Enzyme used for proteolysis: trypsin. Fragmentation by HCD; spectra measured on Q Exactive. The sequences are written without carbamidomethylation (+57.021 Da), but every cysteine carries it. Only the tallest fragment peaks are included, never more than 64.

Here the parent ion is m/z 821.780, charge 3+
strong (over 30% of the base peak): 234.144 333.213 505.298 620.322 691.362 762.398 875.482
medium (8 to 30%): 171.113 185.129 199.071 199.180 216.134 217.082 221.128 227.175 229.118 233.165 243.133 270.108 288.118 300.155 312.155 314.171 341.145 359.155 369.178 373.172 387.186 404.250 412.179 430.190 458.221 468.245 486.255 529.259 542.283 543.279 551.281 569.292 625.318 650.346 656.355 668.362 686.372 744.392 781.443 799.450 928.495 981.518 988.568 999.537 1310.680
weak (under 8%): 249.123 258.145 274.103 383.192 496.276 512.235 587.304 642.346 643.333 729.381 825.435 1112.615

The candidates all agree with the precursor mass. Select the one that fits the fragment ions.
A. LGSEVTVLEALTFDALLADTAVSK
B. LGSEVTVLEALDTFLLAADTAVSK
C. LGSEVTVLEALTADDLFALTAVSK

B - LGSEVTVLEALDTFLLAADTAVSK.

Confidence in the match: 0.99
Ion assignments: y8+ = 762.398 | y7+ = 691.362 | y9+ = 875.482 | y2+ = 234.144 | y5+ = 505.298 | y3+ = 333.213 | y6+ = 620.322 | b7+ = 686.372 | y10+ = 988.568 | y4+ = 404.250 | b7-H2O+ = 668.362 | b10+ = 999.537 | int. AADT = 359.155 | int. SE-H2O = 199.071 | int. ADT-H2O = 270.108 | int. ADT = 288.118 | b6-H2O+ = 569.292 | b4+ = 387.186 | b5+ = 486.255 | int. SE = 217.082 | b10-H2O+ = 981.518 | int. LE = 243.133 | y2-H2O+ = 216.134 | b4-H2O+ = 369.178 | int. LEA = 314.171 | int. AL = 185.129 | b9+ = 928.495 | b13-H2O+ = 1310.680 | b8-H2O+ = 781.443 | b5-H2O+ = 468.245 | int. TF-CO = 221.128 | b8+ = 799.450 | int. GSEV = 373.172 | int. LL = 227.175 | int. ALD = 300.155 | b2+ = 171.113 | y8-H2O+ = 744.392 | int. EV = 229.118 | int. LL-CO = 199.180 | b3+ = 258.145 | b11+ = 1112.615 | int. GSE = 274.103 | int. TF = 249.123 | b6+ = 587.304